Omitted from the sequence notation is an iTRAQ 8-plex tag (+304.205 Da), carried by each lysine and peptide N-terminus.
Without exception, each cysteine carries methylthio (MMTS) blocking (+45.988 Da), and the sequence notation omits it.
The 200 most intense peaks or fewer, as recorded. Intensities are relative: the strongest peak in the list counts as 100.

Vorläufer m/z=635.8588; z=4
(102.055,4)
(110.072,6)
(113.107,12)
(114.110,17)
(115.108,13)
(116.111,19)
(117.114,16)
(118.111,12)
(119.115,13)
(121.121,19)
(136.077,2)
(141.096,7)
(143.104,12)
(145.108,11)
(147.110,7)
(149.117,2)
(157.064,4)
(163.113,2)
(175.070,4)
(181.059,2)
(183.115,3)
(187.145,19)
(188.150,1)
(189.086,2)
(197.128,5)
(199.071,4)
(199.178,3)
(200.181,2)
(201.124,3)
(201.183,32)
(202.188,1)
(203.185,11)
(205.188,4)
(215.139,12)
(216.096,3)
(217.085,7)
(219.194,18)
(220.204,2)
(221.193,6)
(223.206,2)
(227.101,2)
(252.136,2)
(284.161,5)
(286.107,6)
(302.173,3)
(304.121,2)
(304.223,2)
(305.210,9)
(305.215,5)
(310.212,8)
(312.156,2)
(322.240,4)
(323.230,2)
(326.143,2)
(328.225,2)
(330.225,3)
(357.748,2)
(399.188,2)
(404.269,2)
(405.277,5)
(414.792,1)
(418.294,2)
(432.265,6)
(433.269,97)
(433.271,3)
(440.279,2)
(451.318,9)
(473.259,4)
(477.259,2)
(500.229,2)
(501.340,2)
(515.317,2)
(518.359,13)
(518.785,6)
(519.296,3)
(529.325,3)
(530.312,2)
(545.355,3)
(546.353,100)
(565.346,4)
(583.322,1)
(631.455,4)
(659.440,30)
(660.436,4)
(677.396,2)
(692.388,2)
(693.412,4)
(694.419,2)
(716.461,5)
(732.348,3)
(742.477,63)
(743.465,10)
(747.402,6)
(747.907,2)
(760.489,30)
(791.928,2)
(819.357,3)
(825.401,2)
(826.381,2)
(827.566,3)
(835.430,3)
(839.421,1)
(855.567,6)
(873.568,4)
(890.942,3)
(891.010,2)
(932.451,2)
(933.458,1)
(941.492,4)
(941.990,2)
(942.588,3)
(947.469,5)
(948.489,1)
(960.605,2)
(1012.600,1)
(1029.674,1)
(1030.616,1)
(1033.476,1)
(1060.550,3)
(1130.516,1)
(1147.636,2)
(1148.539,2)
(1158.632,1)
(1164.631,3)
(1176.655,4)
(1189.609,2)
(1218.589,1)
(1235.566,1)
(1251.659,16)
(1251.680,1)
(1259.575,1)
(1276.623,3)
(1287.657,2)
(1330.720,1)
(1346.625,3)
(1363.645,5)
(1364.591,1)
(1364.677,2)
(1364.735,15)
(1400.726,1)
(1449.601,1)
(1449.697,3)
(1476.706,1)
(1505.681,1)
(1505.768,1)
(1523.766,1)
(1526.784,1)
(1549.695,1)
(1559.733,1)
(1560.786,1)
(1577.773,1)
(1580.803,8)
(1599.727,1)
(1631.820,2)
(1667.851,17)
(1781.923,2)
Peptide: QLLTLSSELSQARDENK, 99%
Mods: only the fixed ones; Precursor mass error: -0.2 ppm; Matched intensity: 65%; Backbone bonds with an ion: 12 of 16; From protein: Ezrin (EZR, P15311); Residues: 530-546; Order taken from the database: A12-N16
Identified fragments: [(451.318, "y1"), (518.785, "y6++"), (1164.631, "y7"), (1251.659, "y8"), (1364.735, "y9"), (747.402, "y10++"), (1580.803, "y11"), (1667.851, "y12"), (941.492, "y14++"), (433.269, "b1"), (546.353, "b2"), (659.440, "b3"), (760.489, "b4"), (873.568, "b5"), (960.605, "b6"), (1176.655, "b8"), (948.489, "y5-NH3"), (529.325, "b2-NH3"), (742.477, "b4-H2O"), (743.465, "b4-NH3"), (855.567, "b5-H2O"), (942.588, "b6-H2O"), (1030.616, "b7-NH3"), (405.277, "a1"), (518.359, "a2"), (631.455, "a3"), (175.070, "int(SS)"), (187.145, "int(LT-CO)"), (197.128, "int(LT-H2O)"), (201.124, "int(LS)"), (215.139, "int(LT)"), (216.096, "int(SQ)"), (102.055, "imm E"), (305.210, "intact tag"), (113.107, "reporter"), (114.110, "reporter"), (115.108, "reporter"), (116.111, "reporter"), (117.114, "reporter"), (118.111, "reporter"), (119.115, "reporter"), (121.121, "reporter"), (188.150, "int(LT-CO) isotope"), (747.907, "y10++ isotope"), (941.990, "y14++ isotope")]

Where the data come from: Sample from Homo sapiens. Recorded for this sample: strain: Calu-3; material: cells. Enzyme: trypsin. These spectra were measured on TripleTOF 5600.